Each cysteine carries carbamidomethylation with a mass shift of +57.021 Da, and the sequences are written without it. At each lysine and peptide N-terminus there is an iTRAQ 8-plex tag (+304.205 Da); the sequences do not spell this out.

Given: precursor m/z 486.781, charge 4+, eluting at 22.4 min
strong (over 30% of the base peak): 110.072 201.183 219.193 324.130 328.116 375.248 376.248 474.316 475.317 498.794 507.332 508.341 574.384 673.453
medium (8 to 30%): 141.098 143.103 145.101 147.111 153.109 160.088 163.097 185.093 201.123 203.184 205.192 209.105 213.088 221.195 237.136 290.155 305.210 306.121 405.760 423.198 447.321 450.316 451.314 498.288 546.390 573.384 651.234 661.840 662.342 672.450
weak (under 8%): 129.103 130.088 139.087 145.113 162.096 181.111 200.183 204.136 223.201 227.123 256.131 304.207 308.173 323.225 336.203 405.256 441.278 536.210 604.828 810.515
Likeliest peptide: AVVVHADPDDLGK (confidence 99%)
PTMs: only the fixed ones | Calculated mass: 1943.0937 Da | Explained intensity: 55% | Bonds covered: 11 of 12 | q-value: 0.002 | Precursor neutral mass: 1943.095 Da | Order not fixed by the main ion series: P8-D9
Interpreted peaks: 110.072 immonium H; 185.093 internal DP-CO; 213.088 internal DP; 237.136 internal VH; 305.210 cleaved tag; 308.173 internal VHA; 324.130 internal HAD; 336.203 internal VVH; 376.248 b1; 405.760 b5++; 423.198 internal VHAD; 441.278 b6++; 447.321 a2; 451.314 y1; 475.317 b2; 498.794 b7++; 508.341 y2; 546.390 a3; 574.384 b3; 604.828 b9++; 662.342 b10++; 673.453 b4; 810.515 b5

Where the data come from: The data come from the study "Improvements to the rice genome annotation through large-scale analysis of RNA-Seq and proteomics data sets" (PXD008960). Organism(s): Oryza sativa. Proteogenomic meta-analysis re-searching nine public rice proteomics data sets against a database built from 29 RNA-Seq data sets plus official annotations, to find novel peptides that improve the rice genome annotation. No experimental groups are compared. Peptides were generated by digestion with trypsin.